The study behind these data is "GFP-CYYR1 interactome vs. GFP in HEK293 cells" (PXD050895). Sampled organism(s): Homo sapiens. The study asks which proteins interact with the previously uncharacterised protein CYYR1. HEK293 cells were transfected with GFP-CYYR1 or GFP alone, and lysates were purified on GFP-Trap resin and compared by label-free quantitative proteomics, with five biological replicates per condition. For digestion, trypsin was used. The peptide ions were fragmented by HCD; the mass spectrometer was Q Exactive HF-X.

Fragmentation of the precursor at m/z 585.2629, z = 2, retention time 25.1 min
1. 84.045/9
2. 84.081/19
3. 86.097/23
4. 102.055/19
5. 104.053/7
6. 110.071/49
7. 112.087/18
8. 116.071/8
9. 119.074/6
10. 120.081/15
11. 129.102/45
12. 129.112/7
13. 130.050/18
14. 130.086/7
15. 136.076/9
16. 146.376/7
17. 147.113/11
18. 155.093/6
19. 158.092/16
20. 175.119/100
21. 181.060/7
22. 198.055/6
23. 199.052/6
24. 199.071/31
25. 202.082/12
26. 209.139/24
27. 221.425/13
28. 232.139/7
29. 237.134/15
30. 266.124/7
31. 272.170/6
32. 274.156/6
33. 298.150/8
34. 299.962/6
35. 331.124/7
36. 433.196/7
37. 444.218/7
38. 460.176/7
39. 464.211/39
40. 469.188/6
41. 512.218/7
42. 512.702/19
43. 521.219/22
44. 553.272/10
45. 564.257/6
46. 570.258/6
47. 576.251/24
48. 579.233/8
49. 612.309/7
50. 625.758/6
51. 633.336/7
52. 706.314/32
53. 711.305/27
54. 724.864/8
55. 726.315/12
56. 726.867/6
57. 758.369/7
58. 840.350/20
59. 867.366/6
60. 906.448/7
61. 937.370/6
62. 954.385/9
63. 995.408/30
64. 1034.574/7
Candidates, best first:
* [Acetyl]-SSARFDSSDR: almost certain, 98%
Modified residues: acetylation on the N-terminus
Chemical formula: C46H72N16O20
Calculated monoisotopic mass: 1168.5109 Da
Error: +0.3 ppm
Intensity explained: 41%
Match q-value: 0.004
From protein: Crk-like protein (CRKL, P46109)
Residues: 2-11
Organism: Homo sapiens
Measured neutral mass: 1168.511 Da
Stretches of unproven order: S2-R4, S7-D9
Explained peaks: 102.055: a1+; 112.087: immonium R-NH3; 120.081: immonium F; 129.112: immonium R; 130.050: b1+; 158.092: y1-NH3+; 175.119: y1+; 199.071: b2-H2O+; 433.196: y7-NH3++; 444.218: b4+; 464.211: y4+; 576.251: p-H2O++; 579.233: y5+; 706.314: b6+; 726.315: y6+; 995.408: b9+